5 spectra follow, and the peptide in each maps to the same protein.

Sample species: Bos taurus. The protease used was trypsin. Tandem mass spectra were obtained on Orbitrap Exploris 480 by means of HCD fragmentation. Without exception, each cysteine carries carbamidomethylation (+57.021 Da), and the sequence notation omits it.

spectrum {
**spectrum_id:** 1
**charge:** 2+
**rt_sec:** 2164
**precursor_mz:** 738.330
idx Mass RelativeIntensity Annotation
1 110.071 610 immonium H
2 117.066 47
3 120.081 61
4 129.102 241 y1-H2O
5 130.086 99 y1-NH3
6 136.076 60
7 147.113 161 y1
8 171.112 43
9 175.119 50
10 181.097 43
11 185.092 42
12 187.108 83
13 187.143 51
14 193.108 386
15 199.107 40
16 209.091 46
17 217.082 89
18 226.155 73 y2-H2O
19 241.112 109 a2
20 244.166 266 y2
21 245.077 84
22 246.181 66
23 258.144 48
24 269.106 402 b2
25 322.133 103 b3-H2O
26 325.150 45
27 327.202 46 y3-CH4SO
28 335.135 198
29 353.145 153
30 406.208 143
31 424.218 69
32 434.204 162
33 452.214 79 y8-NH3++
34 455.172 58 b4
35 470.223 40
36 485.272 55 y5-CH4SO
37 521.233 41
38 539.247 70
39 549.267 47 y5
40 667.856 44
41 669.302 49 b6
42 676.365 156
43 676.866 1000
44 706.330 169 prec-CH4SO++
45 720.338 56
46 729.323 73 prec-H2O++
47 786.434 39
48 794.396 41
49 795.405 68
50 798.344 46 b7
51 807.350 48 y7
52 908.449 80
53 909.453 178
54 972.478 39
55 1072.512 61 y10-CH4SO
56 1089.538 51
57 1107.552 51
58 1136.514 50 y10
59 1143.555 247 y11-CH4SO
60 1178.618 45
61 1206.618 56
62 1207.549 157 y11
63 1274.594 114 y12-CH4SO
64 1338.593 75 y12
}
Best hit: HMADTIEEGTM(+15.99)PK (confidence 99%)

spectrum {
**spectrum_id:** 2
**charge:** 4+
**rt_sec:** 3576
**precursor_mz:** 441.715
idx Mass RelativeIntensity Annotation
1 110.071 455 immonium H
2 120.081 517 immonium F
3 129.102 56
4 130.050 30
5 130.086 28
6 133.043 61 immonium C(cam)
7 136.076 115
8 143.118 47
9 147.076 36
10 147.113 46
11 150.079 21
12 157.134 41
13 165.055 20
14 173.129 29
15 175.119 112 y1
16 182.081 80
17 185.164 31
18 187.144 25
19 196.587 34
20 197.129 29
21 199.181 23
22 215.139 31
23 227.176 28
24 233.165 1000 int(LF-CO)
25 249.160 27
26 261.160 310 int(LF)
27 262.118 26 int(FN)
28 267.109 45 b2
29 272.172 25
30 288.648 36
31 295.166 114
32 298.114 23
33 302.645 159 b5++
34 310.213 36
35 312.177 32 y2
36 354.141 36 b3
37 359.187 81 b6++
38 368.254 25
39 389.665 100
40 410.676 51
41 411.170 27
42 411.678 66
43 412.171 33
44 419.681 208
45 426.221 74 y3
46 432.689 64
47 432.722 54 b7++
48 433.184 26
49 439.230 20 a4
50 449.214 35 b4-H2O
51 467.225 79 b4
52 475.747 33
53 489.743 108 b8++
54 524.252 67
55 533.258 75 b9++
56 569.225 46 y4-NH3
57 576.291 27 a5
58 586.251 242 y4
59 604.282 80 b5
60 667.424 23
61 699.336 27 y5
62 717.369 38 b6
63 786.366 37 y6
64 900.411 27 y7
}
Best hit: HESLHLFNSICNHR (confidence 99%)

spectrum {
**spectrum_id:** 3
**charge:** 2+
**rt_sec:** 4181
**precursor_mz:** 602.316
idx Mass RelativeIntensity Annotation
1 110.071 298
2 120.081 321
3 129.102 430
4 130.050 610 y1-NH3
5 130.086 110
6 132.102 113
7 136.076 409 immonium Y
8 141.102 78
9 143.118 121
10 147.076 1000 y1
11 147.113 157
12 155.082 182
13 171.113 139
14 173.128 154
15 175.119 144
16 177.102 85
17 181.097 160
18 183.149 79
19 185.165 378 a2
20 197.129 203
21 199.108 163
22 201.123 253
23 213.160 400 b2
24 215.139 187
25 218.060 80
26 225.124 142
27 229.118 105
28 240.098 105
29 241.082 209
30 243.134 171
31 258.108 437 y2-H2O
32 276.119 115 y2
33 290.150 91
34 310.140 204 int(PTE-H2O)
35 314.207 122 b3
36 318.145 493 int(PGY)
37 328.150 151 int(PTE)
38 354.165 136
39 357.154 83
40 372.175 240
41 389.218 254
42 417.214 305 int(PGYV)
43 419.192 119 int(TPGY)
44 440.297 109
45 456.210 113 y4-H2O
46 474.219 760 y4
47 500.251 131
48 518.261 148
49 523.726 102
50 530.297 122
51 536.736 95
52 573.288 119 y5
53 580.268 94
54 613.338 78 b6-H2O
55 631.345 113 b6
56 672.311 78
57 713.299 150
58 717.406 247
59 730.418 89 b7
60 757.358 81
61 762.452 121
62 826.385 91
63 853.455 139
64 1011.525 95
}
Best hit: LVTPGYVPTEQ (confidence 99%)

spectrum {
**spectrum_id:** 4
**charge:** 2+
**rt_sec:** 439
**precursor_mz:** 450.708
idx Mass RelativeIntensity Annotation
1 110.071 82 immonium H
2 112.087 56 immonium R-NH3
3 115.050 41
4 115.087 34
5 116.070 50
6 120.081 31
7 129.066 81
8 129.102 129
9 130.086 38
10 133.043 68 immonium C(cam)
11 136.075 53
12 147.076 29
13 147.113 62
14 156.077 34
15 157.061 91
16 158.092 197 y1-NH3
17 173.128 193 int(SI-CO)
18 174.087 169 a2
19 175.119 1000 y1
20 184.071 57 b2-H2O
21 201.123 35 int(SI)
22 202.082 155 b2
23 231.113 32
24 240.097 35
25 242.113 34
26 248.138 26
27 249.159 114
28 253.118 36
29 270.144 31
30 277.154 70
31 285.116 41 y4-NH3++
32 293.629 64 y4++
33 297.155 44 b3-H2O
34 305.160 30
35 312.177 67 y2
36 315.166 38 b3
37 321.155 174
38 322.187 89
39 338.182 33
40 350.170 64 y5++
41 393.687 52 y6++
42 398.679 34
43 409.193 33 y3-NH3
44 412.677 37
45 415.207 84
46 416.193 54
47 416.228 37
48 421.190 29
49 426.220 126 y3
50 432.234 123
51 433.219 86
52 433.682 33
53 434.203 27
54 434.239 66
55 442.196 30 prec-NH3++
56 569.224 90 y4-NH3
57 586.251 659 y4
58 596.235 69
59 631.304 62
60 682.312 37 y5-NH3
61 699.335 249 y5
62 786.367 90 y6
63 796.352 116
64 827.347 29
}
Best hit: NSICNHR (confidence 99%)

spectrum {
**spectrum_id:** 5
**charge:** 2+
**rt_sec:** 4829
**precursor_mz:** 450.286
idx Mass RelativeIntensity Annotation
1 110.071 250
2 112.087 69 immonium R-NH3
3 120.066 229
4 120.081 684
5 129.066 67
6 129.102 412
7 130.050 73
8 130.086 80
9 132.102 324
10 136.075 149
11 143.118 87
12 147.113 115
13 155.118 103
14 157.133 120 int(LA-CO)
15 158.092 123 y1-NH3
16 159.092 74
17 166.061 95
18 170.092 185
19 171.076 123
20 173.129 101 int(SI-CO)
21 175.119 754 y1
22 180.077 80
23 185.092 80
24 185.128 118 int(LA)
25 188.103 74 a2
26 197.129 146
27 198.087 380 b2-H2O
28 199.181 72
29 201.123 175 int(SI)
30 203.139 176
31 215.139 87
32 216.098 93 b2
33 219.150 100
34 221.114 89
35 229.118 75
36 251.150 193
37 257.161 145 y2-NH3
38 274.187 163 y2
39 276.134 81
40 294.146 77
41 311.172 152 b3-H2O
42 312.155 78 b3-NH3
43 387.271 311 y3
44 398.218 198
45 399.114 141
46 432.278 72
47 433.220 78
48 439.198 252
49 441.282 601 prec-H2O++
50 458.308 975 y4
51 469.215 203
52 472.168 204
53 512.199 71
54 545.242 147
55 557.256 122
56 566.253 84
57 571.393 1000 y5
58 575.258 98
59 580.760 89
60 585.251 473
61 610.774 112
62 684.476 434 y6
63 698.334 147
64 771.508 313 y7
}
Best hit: QSILAIVR (confidence 99%)

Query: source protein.
Guanine nucleotide-binding protein G(t) subunit alpha-1 (GNAT1, P04695).

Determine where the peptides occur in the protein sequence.
QSILAIVR (75-82), HMADTIEEGTMPK (105-117), LVTPGYVPTEQ (158-168), HESLHLFNSICNHR (240-253), NSICNHR (247-253).

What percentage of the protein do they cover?
46 of 350 residues, which is 13%.